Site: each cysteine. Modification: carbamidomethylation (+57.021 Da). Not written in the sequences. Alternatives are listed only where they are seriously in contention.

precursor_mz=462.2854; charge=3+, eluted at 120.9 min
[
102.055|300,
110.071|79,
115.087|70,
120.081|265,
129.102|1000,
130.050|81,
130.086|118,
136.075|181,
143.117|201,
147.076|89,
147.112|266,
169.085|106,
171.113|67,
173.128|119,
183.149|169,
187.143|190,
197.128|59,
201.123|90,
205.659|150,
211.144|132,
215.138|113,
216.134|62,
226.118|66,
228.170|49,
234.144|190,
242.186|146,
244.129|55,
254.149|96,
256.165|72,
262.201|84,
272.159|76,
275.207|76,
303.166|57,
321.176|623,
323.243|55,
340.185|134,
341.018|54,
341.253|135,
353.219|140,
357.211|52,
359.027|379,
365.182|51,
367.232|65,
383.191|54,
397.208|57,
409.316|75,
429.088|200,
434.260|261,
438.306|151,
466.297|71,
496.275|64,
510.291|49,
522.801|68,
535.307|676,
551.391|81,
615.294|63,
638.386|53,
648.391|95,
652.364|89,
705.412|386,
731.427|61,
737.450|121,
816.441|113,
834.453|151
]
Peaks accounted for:
y1+ +K: 147.112
y2+ +S: 234.144
y3+ +S: 321.176
y4+ +I: 434.260
y5+ +T: 535.307
y6+ +L: 648.391
y7+ +G: 705.412
y8+ +E: 834.453
y10++ +PL: 522.801
b2+ +LK: 242.186
b3+ +V: 341.253
b4+ +P: 438.306
b5+ +L: 551.391
b7+ +EG: 737.450
y1-H2O+: 129.102
y1-NH3+: 130.086
y2-H2O+: 216.134
y3-H2O+: 303.166
y8-H2O+: 816.441
b3-H2O+: 323.243
b4-NH3++: 211.144
GL-CO internal: 143.117
GL internal: 171.113
IS-CO internal: 173.128
LT-CO internal: 187.143
VP internal: 197.128
IS internal: 201.123
LT internal: 215.138
KV internal: 228.170
GLT-H2O internal: 254.149
GLT internal: 272.159
PLE internal: 340.185
PLEG internal: 397.208
PLEGL internal: 510.291
immonium E: 102.055
Sequence: LKVPLEGLTISSK (confident, 99%)
Calculated mass: 1383.8337 Da
Precursor error: +0.5 ppm
Intensity explained: 68%
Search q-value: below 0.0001
Observed mass: 1383.834 Da
Order not fixed by the main ion series: L1-K2

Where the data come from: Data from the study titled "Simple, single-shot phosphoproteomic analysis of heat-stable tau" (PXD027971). Species in the dataset: Macaca mulatta and Rattus norvegicus. Sample details: material: dorsolateral prefrontal cortex; time: 28.6 years of age; age group: aged; extract: heat-stable fraction, total lysate (unenriched). Proteolysis: trypsin. Data were collected on Q Exactive.